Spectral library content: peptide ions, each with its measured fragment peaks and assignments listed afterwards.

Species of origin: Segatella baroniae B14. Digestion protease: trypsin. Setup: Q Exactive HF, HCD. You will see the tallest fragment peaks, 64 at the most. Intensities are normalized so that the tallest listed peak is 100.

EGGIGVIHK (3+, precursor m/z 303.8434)
69.071 : 6
70.066 : 7
72.081 : 38 (Imm-V)
75.056 : 6
84.045 : 54 (Imm-E-H2O)
84.081 : 9 (Imm-K-NH3)
86.097 : 100 (Imm-L/I)
87.056 : 3 (int(GG-CO))
96.045 : 2
101.071 : 2
102.055 : 6 (a1)
110.072 : 19 (Imm-H)
111.117 : 5
112.087 : 2
113.071 : 3
115.051 : 3 (int(GG))
116.072 : 2
129.066 : 2
129.103 : 43 (y1-H2O)
130.087 : 6 (y1-NH3)
141.066 : 13
143.118 : 54 (int(GI-CO))
147.113 : 9 (y1)
156.077 : 5
156.090 : 4
157.097 : 7 (int(GV))
158.092 : 10
166.061 : 7
169.061 : 21 (b2-H2O)
171.113 : 6 (int(GI))
175.119 : 32
198.087 : 3
199.132 : 5 (y3++)
200.140 : 1
223.155 : 3 (int(IH-CO))
228.134 : 3 (int(GGI))
234.123 : 6
248.666 : 5 (y4++)
249.135 : 1
251.150 : 24 (int(IH))
266.161 : 14 (y2-H2O)
268.140 : 9
269.165 : 3
277.177 : 26 (y5++)
284.172 : 30 (y2)
286.151 : 7
286.184 : 3
293.162 : 2
311.172 : 24
333.718 : 6 (y6++)
339.167 : 8 (b4-H2O)
345.224 : 2
362.228 : 4 (y7++)
368.190 : 3
379.245 : 8 (y3-H2O)
390.742 : 4 (y8++)
396.190 : 5 (b5-H2O)
397.256 : 32 (y3)
407.239 : 8 (int(GVIH))
425.253 : 5
496.328 : 3 (y4)
508.293 : 3
535.337 : 2
553.346 : 38 (y5)
ID confidence: almost certain, 99%

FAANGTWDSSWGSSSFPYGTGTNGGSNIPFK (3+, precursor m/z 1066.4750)
219.113 : 8 (b2)
233.128 : 19 (int(PY-CO))
245.129 : 10 (int(FP))
261.123 : 10 (int(PY))
294.181 : 12 (y2)
318.145 : 9 (int(PYG))
391.234 : 100 (y3)
419.193 : 7 (int(SSFP))
504.317 : 8 (y4)
527.225 : 5
544.252 : 5 (b6-H2O)
545.240 : 8 (b6-NH3)
684.293 : 6
705.402 : 5 (y6)
730.326 : 6 (b7-H2O)
731.317 : 7 (b7-NH3)
746.368 : 15 (y15-H2O++)
746.864 : 16 (y15-NH3++)
748.336 : 5 (b7)
755.370 : 37 (y15++)
762.422 : 8 (y7)
819.440 : 23 (y8)
824.356 : 5
828.904 : 7 (y16++)
841.380 : 5
842.370 : 5
859.390 : 6
863.368 : 9 (b8)
933.491 : 17
988.410 : 7
989.404 : 7
1001.409 : 5
1002.399 : 6
1006.422 : 11
1019.420 : 7 (b10-H2O)
1020.415 : 8 (b10-NH3)
1034.532 : 10 (y10)
1037.429 : 6 (b10)
1074.514 : 7 (y11-NH3)
1084.468 : 6
1091.544 : 34 (y11)
1101.494 : 12
1102.485 : 14
1119.506 : 25
1166.590 : 7
1188.483 : 5
1192.599 : 13 (y12)
1205.502 : 6 (b11-H2O)
1223.514 : 5 (b11)
1231.605 : 8 (y13-H2O)
1232.598 : 10 (y13-NH3)
1249.617 : 39 (y13)
1251.592 : 14
1252.062 : 5
1329.648 : 7
1412.680 : 14 (y14)
1491.727 : 16 (y15-H2O)
1492.716 : 26 (y15-NH3)
1505.613 : 7
1506.600 : 7
1509.735 : 71 (y15)
1523.625 : 6 (b15-H2O)
1524.619 : 7 (b15-NH3)
1671.681 : 6 (b16-NH3)
ID confidence: almost certain, 99%

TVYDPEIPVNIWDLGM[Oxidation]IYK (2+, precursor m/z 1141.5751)
162.745 : 5
173.128 : 30 (a2)
199.108 : 8 (int(PE-CO))
201.123 : 15 (b2)
227.102 : 35 (int(PE))
279.099 : 3 (int(YD))
301.204 : 3
310.176 : 3 (y2)
311.171 : 7 (int(PVN))
312.191 : 6
340.186 : 22 (int(PEI))
342.129 : 13 (int(DPE))
423.225 : 5
424.259 : 3
441.234 : 3
455.215 : 3 (int(DPEI))
470.145 : 2
479.211 : 9 (b4)
505.191 : 9 (int(YDPE))
519.241 : 3
522.288 : 5
540.301 : 3
563.320 : 2 (y5-CH4SO)
570.296 : 2 (y4)
618.281 : 6
619.271 : 2
627.315 : 6 (y5)
628.308 : 2
637.318 : 3
676.408 : 3
687.301 : 3 (b6-H2O)
705.304 : 10 (b6)
725.363 : 6 (int(PVNIWD))
732.880 : 4 (y12++)
738.308 : 3
740.405 : 11 (y6)
763.428 : 3
791.425 : 5 (y7-CH4SO)
800.382 : 5 (b7-H2O)
818.392 : 15 (b7)
838.445 : 5
855.430 : 9 (y7)
902.474 : 2 (y15++)
977.506 : 5 (y8-CH4SO)
1023.501 : 8 (y8-H2O)
1024.490 : 4 (y8-NH3)
1041.508 : 14 (y8)
1091.586 : 4
1124.521 : 3
1154.586 : 2 (y9)
1155.586 : 5
1204.629 : 5 (y10-CH4SO)
1205.587 : 2
1268.621 : 8 (y10)
1348.569 : 2
1367.699 : 3 (y11)
1373.691 : 2
1400.755 : 59 (y12-CH4SO)
1446.747 : 4 (y12-H2O)
1464.755 : 100 (y12)
1513.829 : 4
1577.828 : 7 (y13)
1739.942 : 9 (y15-CH4SO)
1803.932 : 14 (y15)
ID confidence: almost certain, 99%

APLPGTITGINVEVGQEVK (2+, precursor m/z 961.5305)
141.102 : 16 (a2)
141.405 : 3
147.113 : 6 (y1)
155.082 : 5 (int(PG))
169.097 : 24 (b2)
183.149 : 4 (int(PL-CO))
211.144 : 3 (int(PL))
238.119 : 12 (int(PGT-H2O))
246.181 : 8 (y2)
256.129 : 17 (int(PGT))
264.170 : 6 (b3-H2O)
282.181 : 11 (b3)
315.129 : 3 (int(GQE))
323.207 : 5
341.218 : 10
351.202 : 10
357.216 : 4 (y3-H2O)
369.213 : 11 (int(LPGT))
375.224 : 4 (y3)
414.197 : 5 (int(EVGQ))
440.252 : 3
452.249 : 10
470.261 : 6 (int(PGTIT))
503.282 : 3 (y4)
509.280 : 5
519.293 : 4 (b6-H2O)
527.284 : 5 (int(PGTITG))
537.304 : 5 (b6)
560.304 : 30 (y5)
612.371 : 5
622.365 : 6
632.375 : 5 (b7-H2O)
640.369 : 9
650.389 : 5 (b7)
659.373 : 21 (y6)
734.904 : 3 (y14-H2O++)
754.410 : 4
788.414 : 21 (y7)
811.941 : 19 (y16-H2O++)
820.946 : 100 (y16++)
853.476 : 7
877.488 : 11 (y17++)
887.483 : 11 (y8)
921.549 : 4
982.524 : 6
984.500 : 3 (y9-NH3)
1001.526 : 39 (y9)
1081.591 : 7
1114.612 : 12 (y10)
1171.631 : 46 (y11)
1200.599 : 7
1201.599 : 7
1255.667 : 3
1263.694 : 5 (b13)
1272.679 : 71 (y12)
1385.764 : 20 (y13)
1395.703 : 5
1486.810 : 9 (y14)
1543.830 : 15 (y15)
1622.868 : 4 (y16-H2O)
1623.878 : 5 (y16-H2O M+1)
1640.884 : 57 (y16)
1753.981 : 11 (y17)
1754.958 : 7
ID confidence: almost certain, 99%